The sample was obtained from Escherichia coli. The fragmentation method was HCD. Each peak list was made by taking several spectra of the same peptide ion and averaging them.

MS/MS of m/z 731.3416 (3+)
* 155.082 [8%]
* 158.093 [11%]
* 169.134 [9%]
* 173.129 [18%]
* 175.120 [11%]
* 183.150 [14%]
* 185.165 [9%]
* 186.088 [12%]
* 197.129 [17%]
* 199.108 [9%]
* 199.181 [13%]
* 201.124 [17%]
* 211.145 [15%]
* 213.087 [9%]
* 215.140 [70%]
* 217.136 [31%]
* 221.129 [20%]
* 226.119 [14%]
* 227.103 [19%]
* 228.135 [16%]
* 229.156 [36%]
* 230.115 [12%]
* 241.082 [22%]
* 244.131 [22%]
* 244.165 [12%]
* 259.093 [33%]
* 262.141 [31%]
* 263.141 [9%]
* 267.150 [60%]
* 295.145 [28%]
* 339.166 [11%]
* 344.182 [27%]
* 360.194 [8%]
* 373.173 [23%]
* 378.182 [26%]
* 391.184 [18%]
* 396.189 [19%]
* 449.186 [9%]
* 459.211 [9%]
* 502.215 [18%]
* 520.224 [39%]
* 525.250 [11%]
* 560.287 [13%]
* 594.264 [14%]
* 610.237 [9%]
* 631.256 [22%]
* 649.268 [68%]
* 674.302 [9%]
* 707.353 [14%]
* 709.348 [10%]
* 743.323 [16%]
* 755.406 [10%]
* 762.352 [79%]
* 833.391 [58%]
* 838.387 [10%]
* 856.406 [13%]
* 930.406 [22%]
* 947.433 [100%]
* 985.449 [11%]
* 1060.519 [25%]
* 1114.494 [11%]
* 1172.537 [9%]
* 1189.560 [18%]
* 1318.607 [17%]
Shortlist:
1) FFTFMSIEEINALEEEDK: 0.99
Molecular formula: C99H146N20O34S | Theoretical neutral mass: 2191.0031 Da | Share of listed intensity explained: 66% | From protein: Tyrosine--tRNA ligase (tyrS, P0AGJ9) | Organism: Escherichia coli
Peaks accounted for: y8 (947.433), y6 (762.352), y5 (649.268), a2 (267.150), y7 (833.391), y4 (520.224), int. EE (259.093), y2 (262.141), b2 (295.145), b3-H2O (378.182), y9 (1060.519), y3-H2O (373.173), y5-H2O (631.256), y2-H2O (244.131), y8-NH3 (930.406), int. EE-H2O (241.082), b3 (396.189), int. SI-CO (173.129), y10 (1189.560), y4-H2O (502.215), y3 (391.184), int. SI (201.124), y11 (1318.607), int. IN (228.135), b6-H2O (743.323), b7-H2O (856.406), int. NA (186.088), b9-H2O (1114.494), b4-H2O (525.250), b8-H2O (985.449), int. NA-CO (158.093), y2 13C (263.141), int. SIEE (459.211), y10-NH3 (1172.537), b5 (674.302)